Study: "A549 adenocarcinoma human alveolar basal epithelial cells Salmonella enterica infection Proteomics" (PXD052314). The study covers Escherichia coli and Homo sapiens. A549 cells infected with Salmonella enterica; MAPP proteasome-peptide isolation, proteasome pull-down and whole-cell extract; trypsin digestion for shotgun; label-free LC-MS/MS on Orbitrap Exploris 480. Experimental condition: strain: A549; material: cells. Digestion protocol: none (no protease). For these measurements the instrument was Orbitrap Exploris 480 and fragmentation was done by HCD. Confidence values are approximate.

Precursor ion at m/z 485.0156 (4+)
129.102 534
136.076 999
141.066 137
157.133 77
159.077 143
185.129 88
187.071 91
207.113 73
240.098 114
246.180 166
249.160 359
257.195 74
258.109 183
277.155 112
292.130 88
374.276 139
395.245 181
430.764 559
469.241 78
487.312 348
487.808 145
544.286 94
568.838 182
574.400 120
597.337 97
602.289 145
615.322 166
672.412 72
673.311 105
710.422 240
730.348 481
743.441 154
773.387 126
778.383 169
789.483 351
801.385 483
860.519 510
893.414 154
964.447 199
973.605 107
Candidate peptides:
1) ADSRATAGAYIASQTVKKV (99%)
Error: -2.3 ppm | Matched intensity: 65% | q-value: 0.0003 | From protein: Proteasome subunit beta type-5 (PSMB5, P28074) | Position in protein: 75-93 | Precursor neutral mass: 1936.033 Da | Residues the ladder does not order: A1-D2, S3-T6, A7-G8, S13-V16, K18-V19
Fragment assignments: y(2)+ at 246.18 | y(3)+ at 374.28 | y(7)+ at 789.48 | y(7)++ at 395.25 | y(8)+ at 860.52 | y(8)++ at 430.76 | y(9)+ at 973.61 | y(10)++ at 568.84 | b(2)+ at 187.07 | b(6)+ at 602.29 | b(8)+ at 730.35 | b(9)+ at 801.39 | b(10)+ at 964.45 | b(16)-H2O++ at 773.39 | a(2)+ at 159.08 | int IA-CO at 157.13 | int IA at 185.13 | int YI-CO at 249.16 | int KK at 257.20 | int YI at 277.16 | int GAY at 292.13 | immonium Y at 136.08